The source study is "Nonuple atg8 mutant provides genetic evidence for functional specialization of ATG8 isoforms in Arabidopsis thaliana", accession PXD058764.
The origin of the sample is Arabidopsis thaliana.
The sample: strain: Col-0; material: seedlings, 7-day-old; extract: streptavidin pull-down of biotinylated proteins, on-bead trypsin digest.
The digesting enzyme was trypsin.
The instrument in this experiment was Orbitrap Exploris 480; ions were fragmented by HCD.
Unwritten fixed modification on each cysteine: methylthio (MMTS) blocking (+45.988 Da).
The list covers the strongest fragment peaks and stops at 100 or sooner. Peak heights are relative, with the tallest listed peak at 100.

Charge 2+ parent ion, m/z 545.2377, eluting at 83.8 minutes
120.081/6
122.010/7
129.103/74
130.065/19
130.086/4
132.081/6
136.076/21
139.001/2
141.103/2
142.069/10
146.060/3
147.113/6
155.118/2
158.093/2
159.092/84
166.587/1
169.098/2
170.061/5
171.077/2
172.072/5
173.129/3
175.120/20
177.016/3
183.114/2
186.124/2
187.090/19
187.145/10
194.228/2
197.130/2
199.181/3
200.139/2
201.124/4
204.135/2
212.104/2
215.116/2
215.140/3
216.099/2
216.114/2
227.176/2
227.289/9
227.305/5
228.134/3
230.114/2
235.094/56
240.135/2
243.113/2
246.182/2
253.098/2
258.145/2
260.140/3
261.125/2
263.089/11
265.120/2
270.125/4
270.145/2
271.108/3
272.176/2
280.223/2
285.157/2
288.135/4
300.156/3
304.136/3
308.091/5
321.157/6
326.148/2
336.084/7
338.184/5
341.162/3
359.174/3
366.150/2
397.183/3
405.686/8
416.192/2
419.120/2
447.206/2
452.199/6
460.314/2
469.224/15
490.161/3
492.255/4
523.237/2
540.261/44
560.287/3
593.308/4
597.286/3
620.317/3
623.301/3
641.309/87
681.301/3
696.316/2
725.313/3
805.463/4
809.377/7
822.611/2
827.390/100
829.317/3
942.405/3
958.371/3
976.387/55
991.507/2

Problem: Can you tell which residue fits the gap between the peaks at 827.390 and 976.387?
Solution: The step is 148.997; cysteine (C) with methylthio (MMTS) blocking has residue mass 148.997 and matches it.

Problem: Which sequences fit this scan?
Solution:
1. LCWTAMYR (prob. 99%)

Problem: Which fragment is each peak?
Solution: {"y1": 175.120, "y2": 338.184, "y3": 469.224, "y4": 540.261, "y5": 641.309, "y5^2": 321.157, "y6": 827.390, "y7": 976.387, "b2": 263.089, "y1-NH3": 158.093, "y3-NH3": 452.199, "y4-NH3": 523.237, "y5-H2O": 623.301, "y6-H2O": 809.377, "y6-NH3^2": 405.686, "y7-H2O": 958.371, "a2": 235.094, "int WT-CO": 260.140, "int WT-H2O": 270.125, "int WT": 288.135, "int TAM": 304.136, "int CW-CO": 308.091, "int CW": 336.084, "int WTA-H2O": 341.162, "int WTA": 359.174, "int AMY": 366.150, "imm. Y": 136.076, "imm. W": 159.092}

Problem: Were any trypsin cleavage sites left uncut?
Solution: No, none.

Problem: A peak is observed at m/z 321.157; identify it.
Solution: The ion y5^2 gives the peak at m/z 321.157; it corresponds to the last 5 residues (TAMYR), charge 2+.